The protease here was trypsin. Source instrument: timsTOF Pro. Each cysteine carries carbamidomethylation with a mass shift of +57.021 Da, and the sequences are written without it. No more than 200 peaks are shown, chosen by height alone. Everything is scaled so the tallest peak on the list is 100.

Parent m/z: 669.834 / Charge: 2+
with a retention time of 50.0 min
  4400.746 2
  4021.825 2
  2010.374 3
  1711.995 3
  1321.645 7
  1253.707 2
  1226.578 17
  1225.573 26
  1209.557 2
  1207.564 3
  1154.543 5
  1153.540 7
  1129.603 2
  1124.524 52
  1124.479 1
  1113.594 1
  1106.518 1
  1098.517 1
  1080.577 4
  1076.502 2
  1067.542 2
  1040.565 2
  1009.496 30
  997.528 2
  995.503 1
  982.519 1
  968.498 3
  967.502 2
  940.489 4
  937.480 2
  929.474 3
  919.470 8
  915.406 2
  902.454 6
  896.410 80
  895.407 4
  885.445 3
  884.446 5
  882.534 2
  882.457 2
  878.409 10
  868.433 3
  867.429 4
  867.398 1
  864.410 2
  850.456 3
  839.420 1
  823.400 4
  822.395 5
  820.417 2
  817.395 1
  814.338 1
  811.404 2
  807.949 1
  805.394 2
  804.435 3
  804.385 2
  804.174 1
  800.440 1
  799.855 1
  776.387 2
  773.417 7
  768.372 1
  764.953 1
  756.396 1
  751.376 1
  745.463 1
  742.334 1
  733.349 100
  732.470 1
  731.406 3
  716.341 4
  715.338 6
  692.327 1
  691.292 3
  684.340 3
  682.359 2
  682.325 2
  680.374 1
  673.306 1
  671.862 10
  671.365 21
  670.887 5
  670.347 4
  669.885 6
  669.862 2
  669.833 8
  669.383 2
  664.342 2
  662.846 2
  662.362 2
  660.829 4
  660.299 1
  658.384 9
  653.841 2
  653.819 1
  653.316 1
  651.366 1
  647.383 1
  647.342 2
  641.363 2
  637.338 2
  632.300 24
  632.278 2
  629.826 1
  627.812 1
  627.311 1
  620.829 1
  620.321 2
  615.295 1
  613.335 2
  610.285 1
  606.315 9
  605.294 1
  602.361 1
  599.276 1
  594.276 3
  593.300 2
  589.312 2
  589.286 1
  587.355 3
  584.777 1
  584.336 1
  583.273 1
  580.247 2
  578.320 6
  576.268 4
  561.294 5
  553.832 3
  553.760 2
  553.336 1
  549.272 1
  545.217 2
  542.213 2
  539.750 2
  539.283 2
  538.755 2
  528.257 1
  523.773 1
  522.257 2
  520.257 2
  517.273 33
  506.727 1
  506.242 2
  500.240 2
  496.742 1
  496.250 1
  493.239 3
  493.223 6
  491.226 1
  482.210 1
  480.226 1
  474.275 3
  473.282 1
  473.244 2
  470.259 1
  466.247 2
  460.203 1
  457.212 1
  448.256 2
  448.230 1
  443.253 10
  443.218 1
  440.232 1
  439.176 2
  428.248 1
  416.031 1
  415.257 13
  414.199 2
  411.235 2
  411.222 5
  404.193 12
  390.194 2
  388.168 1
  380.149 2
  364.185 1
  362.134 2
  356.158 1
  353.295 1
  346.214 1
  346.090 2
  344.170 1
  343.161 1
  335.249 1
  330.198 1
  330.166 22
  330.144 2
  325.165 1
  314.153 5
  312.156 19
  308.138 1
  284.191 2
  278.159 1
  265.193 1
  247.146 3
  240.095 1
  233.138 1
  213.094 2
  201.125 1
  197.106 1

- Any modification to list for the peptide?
  No, there is none to report.

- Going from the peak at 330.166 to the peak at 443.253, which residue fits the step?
  The interval measures 113.087 and matches leucine or isoleucine (L/I), residue mass 113.084.

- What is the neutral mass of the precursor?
  Applying (m/z − 1.00728) × 2 yields 1337.653 Da.

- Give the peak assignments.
  y4 at 404.193 | y5 +L at 517.273 | y6 +D at 632.300 | y7 +T at 733.349 | y8 +Y at 896.410 | y9 +L at 1009.496 | y10 +D at 1124.524 | y11 +T at 1225.573 | b3 +ITD at 330.166 | b4 +L at 443.253 | b5 +Y at 606.315 | b7 +TD at 822.395 | y3-NH3 at 330.144 | y6-NH3++ at 308.138 | y7-H2O at 715.338 | y8-H2O at 878.409 | y9-H2O++ at 496.250 | y9-NH3++ at 496.742 | y10-H2O at 1106.518 | y10-H2O++ at 553.760 | y11-H2O at 1207.564 | b3-H2O at 312.156 | b7-H2O at 804.385 | a4 at 415.257 | a5 at 578.320 | prec-H2O++ at 660.829 | prec++ at 669.833 | int(LGDG) at 343.161 | int(YTD-H2O) at 362.134 | int(YTD) at 380.149 | y7-H2O iso1 at 716.341 | b7 iso1 at 823.400 | y11 iso1 at 1226.578

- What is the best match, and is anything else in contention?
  {"ITDLYTDLGDGR": 0.99}

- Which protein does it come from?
  Spectrin beta chain (EDS130_LOCUS7633, A0A813WL55, Adineta ricciae), residues 100 to 111 (not unique: other genes encoding it, 3).

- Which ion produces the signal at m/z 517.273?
  Peak at m/z 517.273, assigned y5: the last 5 residues (LGDGR), charge 1+.

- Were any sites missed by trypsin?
  It has none.

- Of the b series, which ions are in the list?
  b3, b4, b5 and b7.